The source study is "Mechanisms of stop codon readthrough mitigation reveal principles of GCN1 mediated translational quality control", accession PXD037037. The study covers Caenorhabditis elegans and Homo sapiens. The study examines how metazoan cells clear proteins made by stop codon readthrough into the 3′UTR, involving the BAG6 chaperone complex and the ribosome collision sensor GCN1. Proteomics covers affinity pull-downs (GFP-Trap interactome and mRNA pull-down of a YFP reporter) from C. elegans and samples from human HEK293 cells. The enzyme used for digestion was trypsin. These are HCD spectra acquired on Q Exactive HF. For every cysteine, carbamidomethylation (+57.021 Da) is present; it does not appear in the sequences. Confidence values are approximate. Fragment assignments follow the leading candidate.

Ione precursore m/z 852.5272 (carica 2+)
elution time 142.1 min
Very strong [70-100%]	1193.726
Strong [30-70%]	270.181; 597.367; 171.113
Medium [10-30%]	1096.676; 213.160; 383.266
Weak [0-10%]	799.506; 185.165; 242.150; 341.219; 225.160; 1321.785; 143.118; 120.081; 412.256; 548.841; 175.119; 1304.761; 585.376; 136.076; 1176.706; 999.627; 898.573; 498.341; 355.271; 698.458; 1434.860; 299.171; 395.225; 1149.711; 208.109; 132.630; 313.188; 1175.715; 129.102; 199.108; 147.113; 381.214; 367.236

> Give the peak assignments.
175.119 [y1], 498.341 [y4], 585.376 [y5], 698.458 [y6], 799.506 [y7], 898.573 [y8], 999.627 [y9], 1096.676 [y10], 548.841 [y10 2+], 1193.726 [y11], 597.367 [y11 2+], 1321.785 [y12], 1434.860 [y13], 171.113 [b2], 270.181 [b3], 383.266 [b4], 1175.715 [y11-H2O], 1176.706 [y11-NH3], 1304.761 [y12-NH3], 143.118 [a2], 355.271 [a4], 185.165 [int VL-CO], 199.108 [int PT], 213.160 [int VL], 242.150 [int LQ], 341.219 [int VLQ]

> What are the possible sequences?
{"AVVLQPPTVTISPLIR": "almost certain"}

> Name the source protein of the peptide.
ATP synthase F(0) complex subunit e, mitochondrial (CELE_R04F11.2, Q21732, Caenorhabditis elegans), residues 10 to 25.

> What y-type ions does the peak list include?
y1, y4, y5, y6, y7, y8, y9, y10, y11, y12 and y13.

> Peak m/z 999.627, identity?
The identity of the m/z 999.627 peak is y9: the last 9 residues (TVTISPLIR), charge 1+.